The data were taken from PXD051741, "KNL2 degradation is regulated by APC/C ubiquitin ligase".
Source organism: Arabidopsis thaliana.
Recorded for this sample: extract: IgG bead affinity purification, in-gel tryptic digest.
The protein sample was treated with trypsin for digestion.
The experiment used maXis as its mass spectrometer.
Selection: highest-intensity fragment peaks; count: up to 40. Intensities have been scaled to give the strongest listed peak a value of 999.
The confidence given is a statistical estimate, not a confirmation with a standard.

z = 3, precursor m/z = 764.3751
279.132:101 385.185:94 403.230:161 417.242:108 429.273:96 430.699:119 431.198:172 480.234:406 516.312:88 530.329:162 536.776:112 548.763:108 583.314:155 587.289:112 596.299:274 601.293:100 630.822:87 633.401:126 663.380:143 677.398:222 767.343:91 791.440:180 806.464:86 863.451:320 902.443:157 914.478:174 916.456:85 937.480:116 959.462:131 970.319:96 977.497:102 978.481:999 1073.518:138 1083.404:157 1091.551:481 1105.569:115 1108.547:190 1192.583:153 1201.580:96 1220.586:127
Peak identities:
y7++ 403.23
y9 977.50
y10-H2O 1073.52
y10 1091.55
y11 1220.59
Likeliest peptide: [+42.0106]-MLDNM[+15.9949]VVPLENGDVDVTMLK
Probability: 0.45
Other contenders: [+42.0106]-M[+15.9949]LDNMVVPLENGDVDVTMLK (0.15)
The fragments leave the site open.